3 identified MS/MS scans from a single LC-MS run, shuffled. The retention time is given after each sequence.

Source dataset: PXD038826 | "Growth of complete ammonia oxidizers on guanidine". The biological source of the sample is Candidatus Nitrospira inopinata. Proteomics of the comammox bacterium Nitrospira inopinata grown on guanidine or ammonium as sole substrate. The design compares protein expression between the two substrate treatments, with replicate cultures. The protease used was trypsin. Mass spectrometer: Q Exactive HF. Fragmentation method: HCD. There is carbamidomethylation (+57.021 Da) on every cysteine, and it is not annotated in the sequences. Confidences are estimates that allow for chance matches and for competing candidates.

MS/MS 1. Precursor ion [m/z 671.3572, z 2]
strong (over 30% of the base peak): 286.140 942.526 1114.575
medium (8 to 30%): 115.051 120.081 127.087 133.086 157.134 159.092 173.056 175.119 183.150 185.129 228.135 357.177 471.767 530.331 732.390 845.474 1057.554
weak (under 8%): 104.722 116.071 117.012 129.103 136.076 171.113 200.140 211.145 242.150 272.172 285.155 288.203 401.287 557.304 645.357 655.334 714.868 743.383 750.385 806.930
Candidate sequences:
- (carb)-AIGDPLSDELIR - probable, 85%
- something unlisted - outside chance, 15%
Labelled peaks:
mz,ion
175.119,y1+
288.203,y2+
401.287,y3+
530.331,y4+
645.357,y5+
732.390,y6+
845.474,y7+
942.526,y8+
471.767,y8++
1057.554,y9+
1114.575,y10+
115.051,b1+
228.135,b2+
285.155,b3+
200.140,a2+
171.113,internal-IG
173.056,internal-GD
183.150,internal-PL-CO
211.145,internal-PL
286.140,internal-IGD
655.334,internal-PLSDEL
RT: 60.6 min

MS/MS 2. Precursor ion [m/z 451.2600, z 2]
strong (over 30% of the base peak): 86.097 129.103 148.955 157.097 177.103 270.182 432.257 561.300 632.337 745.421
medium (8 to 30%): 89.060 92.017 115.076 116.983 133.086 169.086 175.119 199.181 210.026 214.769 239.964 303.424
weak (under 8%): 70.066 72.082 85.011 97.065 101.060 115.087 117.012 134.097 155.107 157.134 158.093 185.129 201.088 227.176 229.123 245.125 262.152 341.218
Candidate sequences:
- (carb)-LLAEGLSR - probable, 90%
Labelled peaks:
mz,ion
175.119,y1+
262.152,y2+
432.257,y4+
561.300,y5+
632.337,y6+
745.421,y7+
157.097,b1+
270.182,b2+
341.218,b3+
158.093,y1-NH3+
245.125,y2-NH3+
129.103,a1+
157.134,internal-LA-CO
185.129,internal-LA
201.088,internal-AE
86.097,imm L/I
RT: 50.4 min

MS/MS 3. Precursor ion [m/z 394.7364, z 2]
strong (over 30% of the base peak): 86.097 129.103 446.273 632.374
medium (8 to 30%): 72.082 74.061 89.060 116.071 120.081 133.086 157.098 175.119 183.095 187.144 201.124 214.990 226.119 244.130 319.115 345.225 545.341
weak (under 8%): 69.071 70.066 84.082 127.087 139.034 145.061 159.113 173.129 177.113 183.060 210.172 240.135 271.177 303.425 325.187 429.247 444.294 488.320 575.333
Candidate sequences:
- (carb)-ISVTGLR - probable, 90%
Labelled peaks:
mz,ion
175.119,y1+
345.225,y3+
446.273,y4+
545.341,y5+
632.374,y6+
157.098,b1+
244.130,b2+
271.177,y2-NH3+
429.247,y4-NH3+
226.119,b2-H2O+
325.187,b3-H2O+
129.103,a1+
173.129,internal-VT-CO
201.124,internal-VT
72.082,imm V
74.061,imm T
86.097,imm L/I
RT: 39.7 min